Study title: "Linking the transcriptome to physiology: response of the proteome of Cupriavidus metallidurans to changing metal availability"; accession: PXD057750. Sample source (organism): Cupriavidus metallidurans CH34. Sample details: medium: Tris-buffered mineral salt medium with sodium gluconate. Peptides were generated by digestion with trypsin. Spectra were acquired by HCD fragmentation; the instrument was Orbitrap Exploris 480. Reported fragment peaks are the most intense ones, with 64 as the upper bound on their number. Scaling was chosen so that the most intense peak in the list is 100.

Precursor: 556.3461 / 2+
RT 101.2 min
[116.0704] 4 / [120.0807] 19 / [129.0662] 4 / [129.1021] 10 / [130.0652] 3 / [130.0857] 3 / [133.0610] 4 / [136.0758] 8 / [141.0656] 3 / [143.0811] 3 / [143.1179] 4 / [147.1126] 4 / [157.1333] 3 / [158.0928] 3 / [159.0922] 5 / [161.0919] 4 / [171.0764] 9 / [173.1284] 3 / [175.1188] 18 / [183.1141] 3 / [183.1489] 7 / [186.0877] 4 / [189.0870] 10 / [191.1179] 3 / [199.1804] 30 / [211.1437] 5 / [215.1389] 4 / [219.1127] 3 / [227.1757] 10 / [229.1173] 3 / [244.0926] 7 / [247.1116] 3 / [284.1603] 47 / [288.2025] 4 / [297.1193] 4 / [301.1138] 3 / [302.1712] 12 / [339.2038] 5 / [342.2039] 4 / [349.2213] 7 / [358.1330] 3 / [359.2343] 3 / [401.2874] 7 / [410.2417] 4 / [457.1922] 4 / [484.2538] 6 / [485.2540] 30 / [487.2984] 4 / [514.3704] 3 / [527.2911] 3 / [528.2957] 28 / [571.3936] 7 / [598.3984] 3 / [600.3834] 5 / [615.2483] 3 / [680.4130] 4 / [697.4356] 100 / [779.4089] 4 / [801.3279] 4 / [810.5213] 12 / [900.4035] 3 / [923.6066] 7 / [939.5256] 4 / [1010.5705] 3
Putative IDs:
  STLIPLQALR (near certain, 99%)
Cleavages seen: 7 of 9
Protein match: EVE domain-containing protein (Rmet_2792, Q1LJL1)
Protein positions: 114-123
Order not fixed by the main ion series: S1-T2, Q7-A8
Assignments:
- y1-NH3, 158.0928
- a2, 161.0919
- b2-H2O, 171.0764
- y1, 175.1188
- int(IP-CO), 183.1489
- b2, 189.0870
- int(LI-CO), 199.1804
- int(IP), 211.1437
- int(TL), 215.1389
- int(LI), 227.1757
- b3-H2O, 284.1603
- y2, 288.2025
- b3, 302.1712
- int(PLQ), 339.2038
- y6++, 349.2213
- int(PLQA), 410.2417
- y4, 487.2984
- y5, 600.3834
- y6-NH3, 680.4130
- y6, 697.4356
- y7, 810.5213
- y8, 923.6066